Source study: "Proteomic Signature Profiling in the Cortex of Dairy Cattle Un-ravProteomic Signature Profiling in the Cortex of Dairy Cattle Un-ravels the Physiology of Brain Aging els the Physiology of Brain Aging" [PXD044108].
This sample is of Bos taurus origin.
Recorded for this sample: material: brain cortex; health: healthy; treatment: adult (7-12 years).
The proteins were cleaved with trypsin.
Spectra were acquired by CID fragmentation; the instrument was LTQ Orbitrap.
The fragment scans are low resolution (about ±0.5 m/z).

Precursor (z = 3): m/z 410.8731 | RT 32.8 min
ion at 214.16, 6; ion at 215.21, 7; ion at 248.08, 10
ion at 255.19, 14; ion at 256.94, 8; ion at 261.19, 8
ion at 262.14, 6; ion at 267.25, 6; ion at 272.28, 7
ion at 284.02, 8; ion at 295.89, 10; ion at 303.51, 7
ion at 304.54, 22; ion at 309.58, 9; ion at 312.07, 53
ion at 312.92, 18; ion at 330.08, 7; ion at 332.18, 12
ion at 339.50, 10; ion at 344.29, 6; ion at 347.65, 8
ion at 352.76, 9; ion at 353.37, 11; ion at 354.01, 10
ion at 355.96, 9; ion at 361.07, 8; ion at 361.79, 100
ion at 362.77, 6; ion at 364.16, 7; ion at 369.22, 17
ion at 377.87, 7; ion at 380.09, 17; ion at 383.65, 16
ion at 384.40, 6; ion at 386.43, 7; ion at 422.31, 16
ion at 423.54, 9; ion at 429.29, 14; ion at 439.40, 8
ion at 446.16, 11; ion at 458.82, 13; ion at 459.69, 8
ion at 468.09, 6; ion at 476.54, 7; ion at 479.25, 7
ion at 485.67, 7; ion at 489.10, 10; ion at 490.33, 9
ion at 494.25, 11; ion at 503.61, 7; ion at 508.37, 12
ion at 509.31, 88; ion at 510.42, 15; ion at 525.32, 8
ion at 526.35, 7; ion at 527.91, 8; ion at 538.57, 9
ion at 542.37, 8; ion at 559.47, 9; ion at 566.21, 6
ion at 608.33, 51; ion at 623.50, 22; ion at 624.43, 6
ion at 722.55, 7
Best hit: GRPSPQVSC[Carbamidomethyl]SR
Chance of being right: 99%
Mods: carbamidomethylation on C9
Formula: C48H83N19O17S
Calculated mass: 1229.5935 Da
Cleavages seen: 4 of 10
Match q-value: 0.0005
Protein match: Intercellular adhesion molecule 5 (ICAM5, A0AAA9S660)
Organism: Bos taurus
Residues the ladder does not order: G1-R2, P3-Q6, C9-R11
Peaks accounted for:
b2	214.16
b6++	312.07
b7++	361.79
y3	422.31
y4	509.31
y4 13C	510.42
y5	608.33
b6	623.50
b6 13C	624.43
b7	722.55